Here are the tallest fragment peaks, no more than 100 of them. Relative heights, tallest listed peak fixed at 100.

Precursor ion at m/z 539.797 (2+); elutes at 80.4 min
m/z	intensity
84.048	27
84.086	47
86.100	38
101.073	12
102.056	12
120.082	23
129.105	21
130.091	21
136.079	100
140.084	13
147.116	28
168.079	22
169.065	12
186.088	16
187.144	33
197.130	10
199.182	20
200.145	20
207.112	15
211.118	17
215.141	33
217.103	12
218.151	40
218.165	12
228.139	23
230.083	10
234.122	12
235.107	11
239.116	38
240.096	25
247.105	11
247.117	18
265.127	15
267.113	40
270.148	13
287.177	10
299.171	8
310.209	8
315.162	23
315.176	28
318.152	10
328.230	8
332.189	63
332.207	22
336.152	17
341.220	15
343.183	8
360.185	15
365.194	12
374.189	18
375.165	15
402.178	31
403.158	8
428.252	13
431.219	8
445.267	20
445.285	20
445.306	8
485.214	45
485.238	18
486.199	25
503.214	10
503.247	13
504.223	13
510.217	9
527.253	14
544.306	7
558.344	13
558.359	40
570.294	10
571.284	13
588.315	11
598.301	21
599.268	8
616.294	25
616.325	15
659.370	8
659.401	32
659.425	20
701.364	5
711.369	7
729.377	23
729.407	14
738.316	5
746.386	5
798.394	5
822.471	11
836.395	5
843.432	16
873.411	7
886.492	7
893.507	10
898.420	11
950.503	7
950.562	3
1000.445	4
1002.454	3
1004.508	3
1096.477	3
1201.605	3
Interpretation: QGAYTLINAK [almost certain, 99%]
Modifications: none
Chemical formula: C48H79N13O15
Matched intensity: 27%
Backbone bonds with an ion: 7 of 9
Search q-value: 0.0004
Explained peaks: {"101.07": "a1", "168.08": "b2-H2O", "186.09": "b2", "218.15": "y2", "239.12": "b3-H2O", "240.10": "b3-NH3", "299.17": "internal INA", "315.16": "y3-NH3", "332.19": "y3", "336.15": "internal AYT", "341.22": "internal LIN", "402.18": "b4-H2O", "403.16": "b4-NH3", "428.25": "y4-NH3", "445.29": "y4", "558.36": "y5", "659.40": "y6", "729.41": "b7-H2O", "822.47": "y7", "843.43": "b8-H2O", "893.51": "y8"}

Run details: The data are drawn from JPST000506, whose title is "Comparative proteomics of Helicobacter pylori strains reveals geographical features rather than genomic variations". Sample conditions: organism: Helicobacter pylori. Digest: trypsin.